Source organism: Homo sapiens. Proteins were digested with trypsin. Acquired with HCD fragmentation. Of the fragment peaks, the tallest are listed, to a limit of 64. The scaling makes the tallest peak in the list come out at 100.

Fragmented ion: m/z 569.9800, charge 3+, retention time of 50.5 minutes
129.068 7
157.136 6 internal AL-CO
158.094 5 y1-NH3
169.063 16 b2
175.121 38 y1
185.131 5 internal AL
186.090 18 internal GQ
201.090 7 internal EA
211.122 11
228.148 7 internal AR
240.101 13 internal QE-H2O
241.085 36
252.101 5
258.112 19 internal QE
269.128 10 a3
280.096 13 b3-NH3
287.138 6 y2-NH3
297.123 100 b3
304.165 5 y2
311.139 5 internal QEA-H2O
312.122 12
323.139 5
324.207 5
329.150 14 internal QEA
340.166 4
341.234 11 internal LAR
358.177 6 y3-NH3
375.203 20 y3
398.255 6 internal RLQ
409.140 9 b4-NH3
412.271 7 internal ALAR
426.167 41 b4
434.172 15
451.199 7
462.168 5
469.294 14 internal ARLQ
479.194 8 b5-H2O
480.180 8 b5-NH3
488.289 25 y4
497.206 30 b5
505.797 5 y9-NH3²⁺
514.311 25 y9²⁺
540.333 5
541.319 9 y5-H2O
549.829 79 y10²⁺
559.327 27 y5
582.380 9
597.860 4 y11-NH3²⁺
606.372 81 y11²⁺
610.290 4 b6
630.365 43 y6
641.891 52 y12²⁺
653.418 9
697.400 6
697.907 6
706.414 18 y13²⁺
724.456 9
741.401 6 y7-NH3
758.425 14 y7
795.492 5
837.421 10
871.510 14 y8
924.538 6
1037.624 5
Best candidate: [-17.0265]-QGQEALARLQAALAER
How sure: 0.99
Elemental formula: C72H122N24O24
Calculated monoisotopic mass: 1706.9064 Da
Precursor mass error: +6.9 ppm
Matched intensity: 83%
Source protein: Tubulin-specific chaperone C (TBCC, Q15814)
Location: 112-127
Taxon: Homo sapiens